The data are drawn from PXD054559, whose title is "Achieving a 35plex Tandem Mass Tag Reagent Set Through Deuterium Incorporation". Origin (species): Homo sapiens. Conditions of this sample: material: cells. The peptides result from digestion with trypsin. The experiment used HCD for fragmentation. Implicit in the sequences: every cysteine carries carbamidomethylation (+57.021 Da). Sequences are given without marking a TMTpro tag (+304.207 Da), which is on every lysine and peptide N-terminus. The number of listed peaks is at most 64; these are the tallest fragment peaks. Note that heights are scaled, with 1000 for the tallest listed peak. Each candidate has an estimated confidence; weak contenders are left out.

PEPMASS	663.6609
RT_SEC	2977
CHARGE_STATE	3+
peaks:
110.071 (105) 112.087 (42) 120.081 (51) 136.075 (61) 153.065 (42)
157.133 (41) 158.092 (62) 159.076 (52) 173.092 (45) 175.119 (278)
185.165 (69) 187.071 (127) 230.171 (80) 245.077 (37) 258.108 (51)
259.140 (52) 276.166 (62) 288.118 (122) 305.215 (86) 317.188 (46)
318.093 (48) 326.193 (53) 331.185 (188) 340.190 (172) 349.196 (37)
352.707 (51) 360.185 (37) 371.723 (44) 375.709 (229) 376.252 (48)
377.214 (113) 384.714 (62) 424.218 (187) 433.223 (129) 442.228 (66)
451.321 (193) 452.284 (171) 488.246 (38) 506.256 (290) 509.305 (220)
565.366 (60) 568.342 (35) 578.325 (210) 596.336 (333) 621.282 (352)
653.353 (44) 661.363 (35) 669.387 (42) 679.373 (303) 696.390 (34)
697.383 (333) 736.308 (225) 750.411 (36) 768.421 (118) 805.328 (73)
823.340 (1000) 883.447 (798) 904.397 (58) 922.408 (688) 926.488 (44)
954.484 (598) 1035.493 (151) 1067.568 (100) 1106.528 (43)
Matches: {"FGSTADALVSDDETTR": "99%"}
Chemical formula: C77[13C]7H134N20[15N]2O33
Calculated mass: 1987.9659 Da
Error: -2.5 ppm
Cleavages seen: 15 of 15
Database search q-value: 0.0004
Organism: Homo sapiens
Residues the ladder does not order: none
Peak identities: y7 823.34, b6 883.45, y8 922.41, b7 954.48, y5 621.28, b3 596.34, b4 697.38, b4-H2O 679.37, y4 506.26, y1 175.12, y6 736.31, b2 509.31, b3-H2O 578.33, b1 452.28, y9 1035.49, internal-AD 187.07, internal-TAD 288.12, b5 768.42, y3 377.21, b8 1067.57, intact tag 305.22, y7-H2O 805.33, y1-NH3 158.09, y2 276.17, y8-H2O 904.40, internal-AD-CO 159.08, y2-NH3 259.14, immonium F 120.08, internal-ADA 258.11, internal-SDD 318.09, internal-TA 173.09, a7 926.49, y10 1106.53, a4 669.39, immonium R-NH3 112.09, y4-H2O 488.25, y3-NH3 360.19, internal-DE 245.08, b5-H2O 750.41, a3 568.34